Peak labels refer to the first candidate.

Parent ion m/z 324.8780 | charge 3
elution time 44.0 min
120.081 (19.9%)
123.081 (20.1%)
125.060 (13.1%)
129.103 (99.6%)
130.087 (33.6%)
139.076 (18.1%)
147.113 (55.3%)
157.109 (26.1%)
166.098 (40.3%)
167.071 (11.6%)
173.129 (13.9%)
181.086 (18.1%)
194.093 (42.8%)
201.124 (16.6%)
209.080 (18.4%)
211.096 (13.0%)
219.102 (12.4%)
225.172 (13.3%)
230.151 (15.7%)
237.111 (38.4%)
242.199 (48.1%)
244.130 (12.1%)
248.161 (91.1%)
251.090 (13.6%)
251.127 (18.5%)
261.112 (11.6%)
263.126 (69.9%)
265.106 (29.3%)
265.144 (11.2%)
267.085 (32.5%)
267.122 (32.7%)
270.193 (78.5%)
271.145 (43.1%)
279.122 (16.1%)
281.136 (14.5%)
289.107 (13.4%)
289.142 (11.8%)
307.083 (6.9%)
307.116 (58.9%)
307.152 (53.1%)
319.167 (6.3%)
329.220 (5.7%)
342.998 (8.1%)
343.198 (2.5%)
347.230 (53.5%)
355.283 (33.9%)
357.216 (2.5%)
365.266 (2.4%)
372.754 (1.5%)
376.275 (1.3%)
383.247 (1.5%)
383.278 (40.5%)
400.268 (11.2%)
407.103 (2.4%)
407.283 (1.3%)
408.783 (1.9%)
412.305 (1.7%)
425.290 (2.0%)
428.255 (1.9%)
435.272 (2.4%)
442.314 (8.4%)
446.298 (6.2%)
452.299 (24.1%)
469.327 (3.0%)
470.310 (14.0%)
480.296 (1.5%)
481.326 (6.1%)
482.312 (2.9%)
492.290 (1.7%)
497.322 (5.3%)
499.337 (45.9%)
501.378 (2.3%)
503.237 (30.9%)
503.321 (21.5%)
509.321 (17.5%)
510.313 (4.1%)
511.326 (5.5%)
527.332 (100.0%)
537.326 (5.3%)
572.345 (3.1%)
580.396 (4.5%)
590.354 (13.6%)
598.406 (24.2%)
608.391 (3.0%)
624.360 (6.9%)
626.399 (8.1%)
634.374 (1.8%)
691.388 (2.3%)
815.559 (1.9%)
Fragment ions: 147.113 = y1 +K, 248.161 = y2 +T, 347.230 = y3 +V, 446.298 = y4 +V, 503.321 = y5 +G, 590.354 = y6 +S, 270.193 = b2 +RI, 383.278 = b3 +L, 470.310 = b4 +S, 527.332 = b5 +G, 626.399 = b6 +V, 129.103 = y1-H2O, 130.087 = y1-NH3, 230.151 = y2-H2O, 329.220 = y3-H2O, 572.345 = y6-H2O, 365.266 = b3-H2O, 452.299 = b4-H2O, 509.321 = b5-H2O, 608.391 = b6-H2O, 242.199 = a2, 355.283 = a3, 442.314 = a4, 499.337 = a5, 598.406 = a6, 244.130 = int. SGV, 343.198 = int. SGVV, 357.216 = int. LSGV
Best hit: RILSGVVTK
Probability: 99%
Also possible: none found
PTMs: none
Monoisotopic mass: 971.6128 Da
Mass error: -0.6 ppm
Intensity explained: 49%
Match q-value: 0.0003
From protein: Small ribosomal subunit protein uS17 (RPS11, P62280)
Residues: 71-79
Species: Homo sapiens
Neutral mass: 971.612 Da
Stretches of unproven order: R1-I2

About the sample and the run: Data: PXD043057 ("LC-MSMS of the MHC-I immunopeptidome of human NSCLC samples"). The sample material stems from Homo sapiens. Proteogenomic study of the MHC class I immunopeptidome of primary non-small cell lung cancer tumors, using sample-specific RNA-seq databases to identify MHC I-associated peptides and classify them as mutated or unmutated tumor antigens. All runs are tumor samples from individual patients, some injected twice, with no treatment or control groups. Experimental condition: material: lung tumor tissue; clinical group: non-small cell lung carcinoma; extract: MHC class I immunoprecipitation (W6/32), eluted peptides. The samples were not digested with a protease. Data acquired on orbitrap.